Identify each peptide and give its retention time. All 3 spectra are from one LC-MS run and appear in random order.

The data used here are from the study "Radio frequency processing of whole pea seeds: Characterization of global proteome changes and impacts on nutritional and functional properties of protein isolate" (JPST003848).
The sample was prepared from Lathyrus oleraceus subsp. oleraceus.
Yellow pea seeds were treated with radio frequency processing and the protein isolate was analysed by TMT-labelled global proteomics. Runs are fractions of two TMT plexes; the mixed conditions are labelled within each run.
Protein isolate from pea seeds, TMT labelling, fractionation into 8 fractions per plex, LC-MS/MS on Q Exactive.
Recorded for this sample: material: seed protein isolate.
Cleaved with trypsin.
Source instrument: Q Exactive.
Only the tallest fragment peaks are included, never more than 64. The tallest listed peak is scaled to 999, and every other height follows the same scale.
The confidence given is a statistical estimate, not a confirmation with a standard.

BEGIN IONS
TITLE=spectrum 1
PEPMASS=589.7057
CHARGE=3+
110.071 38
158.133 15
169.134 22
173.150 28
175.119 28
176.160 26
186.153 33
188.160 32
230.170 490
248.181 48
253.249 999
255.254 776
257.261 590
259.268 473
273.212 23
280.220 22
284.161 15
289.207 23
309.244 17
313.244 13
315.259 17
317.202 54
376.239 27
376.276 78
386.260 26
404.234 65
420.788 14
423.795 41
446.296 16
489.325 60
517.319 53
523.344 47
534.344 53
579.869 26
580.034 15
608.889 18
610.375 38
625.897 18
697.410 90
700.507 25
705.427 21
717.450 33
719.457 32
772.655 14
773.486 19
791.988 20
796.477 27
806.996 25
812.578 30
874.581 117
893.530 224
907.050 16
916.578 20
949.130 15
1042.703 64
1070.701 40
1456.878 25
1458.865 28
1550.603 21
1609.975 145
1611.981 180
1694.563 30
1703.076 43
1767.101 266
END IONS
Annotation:
m/z 230.170: cleaved tag
m/z 289.207: a1
m/z 317.202: b1
m/z 376.239: a2
m/z 376.276: y1
m/z 404.234: b2
m/z 489.325: a3
m/z 517.319: b3
m/z 523.344: y2
m/z 610.375: y3
m/z 625.897: y7^2
m/z 697.410: y4
m/z 796.477: y5
m/z 874.581: b4
m/z 893.530: y6
m/z 1042.703: a6
m/z 1070.701: b6
m/z 1767.101: precursor
Ranking:
1. [+229.1629]-SSIK[+229.1629]PVSSFK[+229.1629] | confident
Retention time: 43.7 min

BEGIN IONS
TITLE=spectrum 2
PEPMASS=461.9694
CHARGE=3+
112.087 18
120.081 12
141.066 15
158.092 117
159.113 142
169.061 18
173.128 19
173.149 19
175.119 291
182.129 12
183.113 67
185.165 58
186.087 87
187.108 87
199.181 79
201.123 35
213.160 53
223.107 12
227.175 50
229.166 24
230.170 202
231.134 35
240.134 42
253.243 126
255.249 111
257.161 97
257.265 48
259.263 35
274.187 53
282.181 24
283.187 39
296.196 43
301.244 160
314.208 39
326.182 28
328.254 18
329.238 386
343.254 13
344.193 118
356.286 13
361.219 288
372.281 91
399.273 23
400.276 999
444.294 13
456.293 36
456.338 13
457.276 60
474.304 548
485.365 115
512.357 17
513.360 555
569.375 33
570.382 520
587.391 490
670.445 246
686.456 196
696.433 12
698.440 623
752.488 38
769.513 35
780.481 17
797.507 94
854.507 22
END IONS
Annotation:
m/z 112.087: imm. R-17
m/z 158.092: y1-17
m/z 159.113: internal SV-28
m/z 173.128: internal LS-28
m/z 175.119: y1
m/z 183.113: internal LS-18
m/z 185.165: internal VL-28
m/z 186.087: internal GQ
m/z 187.108: internal SV
m/z 199.181: internal LL-28
m/z 201.123: internal LS
m/z 213.160: internal VL
m/z 227.175: internal LL
m/z 230.170: cleaved tag
m/z 257.161: y2-17
m/z 274.187: y2
m/z 296.196: internal LLS-18
m/z 301.244: a1
m/z 314.208: internal LLS
m/z 329.238: b1
m/z 344.193: y3-17
m/z 361.219: y3
m/z 372.281: a2
m/z 400.276: b2
m/z 456.293: precursor-17^3
m/z 457.276: y4-17
m/z 474.304: y4
m/z 485.365: a3
m/z 513.360: b3
m/z 569.375: y5-18
m/z 570.382: b4
m/z 587.391: y5
m/z 670.445: a5
m/z 686.456: y6
m/z 698.440: b5
m/z 769.513: a6
m/z 780.481: b6-17
m/z 797.507: b6
m/z 854.507: y8-17
Ranking:
1. [+229.1629]-VAIGQVLLSVR | confident
Retention time: 69.2 min

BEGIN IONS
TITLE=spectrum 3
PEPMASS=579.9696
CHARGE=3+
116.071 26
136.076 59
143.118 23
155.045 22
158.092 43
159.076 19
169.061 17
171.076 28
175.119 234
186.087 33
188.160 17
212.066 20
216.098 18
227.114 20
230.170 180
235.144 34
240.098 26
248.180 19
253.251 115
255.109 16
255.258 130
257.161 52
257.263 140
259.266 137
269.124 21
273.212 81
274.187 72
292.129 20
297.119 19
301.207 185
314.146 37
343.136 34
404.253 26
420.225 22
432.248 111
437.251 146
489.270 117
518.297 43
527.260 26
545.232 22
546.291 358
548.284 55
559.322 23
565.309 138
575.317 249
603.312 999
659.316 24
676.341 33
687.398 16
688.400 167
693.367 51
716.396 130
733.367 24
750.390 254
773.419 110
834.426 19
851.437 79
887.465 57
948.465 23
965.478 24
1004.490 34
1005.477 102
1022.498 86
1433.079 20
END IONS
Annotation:
m/z 136.076: imm. Y
m/z 158.092: y1-17
m/z 159.076: internal TG
m/z 175.119: y1
m/z 186.087: internal GQ
m/z 216.098: internal NT
m/z 230.170: cleaved tag
m/z 257.161: y2-17
m/z 273.212: a1
m/z 274.187: y2
m/z 292.129: internal QY
m/z 301.207: b1
m/z 314.146: internal GQQ
m/z 404.253: a2
m/z 420.225: y3-17
m/z 432.248: b2
m/z 437.251: y3
m/z 489.270: b3
m/z 518.297: a4
m/z 546.291: b4
m/z 548.284: y4-17
m/z 565.309: y4
m/z 575.317: a5
m/z 603.312: b5
m/z 676.341: y5-17
m/z 688.400: a6
m/z 693.367: y5
m/z 716.396: b6
m/z 733.367: y6-17
m/z 750.390: y6
m/z 773.419: b7
m/z 851.437: y7
m/z 887.465: b8
m/z 965.478: y8
m/z 1004.490: y9-18
m/z 1005.477: y9-17
m/z 1022.498: y9
Ranking:
1. [+229.1629]-AMGGGIGNTGQQYVR | confident
Retention time: 40.1 min